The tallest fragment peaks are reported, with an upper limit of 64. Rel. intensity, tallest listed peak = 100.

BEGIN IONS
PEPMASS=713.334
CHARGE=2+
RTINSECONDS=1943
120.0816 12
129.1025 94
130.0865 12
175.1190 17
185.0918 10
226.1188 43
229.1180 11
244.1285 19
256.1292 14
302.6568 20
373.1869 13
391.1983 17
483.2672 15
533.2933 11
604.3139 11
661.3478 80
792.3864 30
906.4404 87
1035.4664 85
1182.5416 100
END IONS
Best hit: DKFENMGAQMVR
Probability correct: 0.99
Molecular formula: C59H96N18O19S2; Calculated monoisotopic mass: 1424.6541 Da; Bond coverage: 8 of 11; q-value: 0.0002; Order not fixed by the main ion series: D1-K2, Q9-V11
Annotation: y10 = 1182.5416, y8 = 906.4404, y9 = 1035.4664, y6 = 661.3478, b2-H2O = 226.1188, y7 = 792.3864, b2 = 244.1285, y1 = 175.1190, b3 = 391.1983, b3-H2O = 373.1869, immonium F = 120.0816, y4 = 533.2933, y5 = 604.3139

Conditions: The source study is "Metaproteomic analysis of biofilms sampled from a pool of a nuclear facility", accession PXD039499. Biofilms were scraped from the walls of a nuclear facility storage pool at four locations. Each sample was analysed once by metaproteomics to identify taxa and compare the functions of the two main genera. The sample: organism: biofilm bacterial community (Sphingomonas, Caulobacter, Acidovorax); material: biofilm scraped from pool wall; setting: storage pool for radioactive materials in a nuclear facility. Digestion of the proteins employed trypsin. For these measurements the instrument was Q Exactive HF.